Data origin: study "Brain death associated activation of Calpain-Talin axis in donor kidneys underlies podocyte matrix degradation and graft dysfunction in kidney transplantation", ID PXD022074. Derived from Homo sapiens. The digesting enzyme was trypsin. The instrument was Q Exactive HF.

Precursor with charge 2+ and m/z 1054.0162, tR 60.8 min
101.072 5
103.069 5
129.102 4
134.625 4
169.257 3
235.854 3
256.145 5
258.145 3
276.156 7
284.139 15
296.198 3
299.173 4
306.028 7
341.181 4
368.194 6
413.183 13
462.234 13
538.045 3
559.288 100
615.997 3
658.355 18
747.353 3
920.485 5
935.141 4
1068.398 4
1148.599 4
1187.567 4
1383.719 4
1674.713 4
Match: LGQSLDC[Carbamidomethyl]NAEVYVVPWEK
Posterior probability: 0.90
Mods: carbamidomethylation on C7
Chemical formula: C94H143N23O30S
Protein: Kininogen-1 (KNG1, P01042)
Measured neutral mass: 2106.018 Da
Residues whose order the peaks leave open: L1-Q3, S4-D6, C7-A9, E10-V11, Y12-V13, E17-K18
Fragment assignments: Q immonium (101.07), y1-18 (129.10), internal-PW-28 (256.15), y2-18 (258.15), y2 (276.16), internal-PW (284.14), internal-VVP (296.20), b3 (299.17), b4-18 (368.19), internal-PWE (413.18), y3 (462.23), y4 (559.29), y5 (658.36), y12^2 (747.35), y7 (920.49), y9 (1148.60)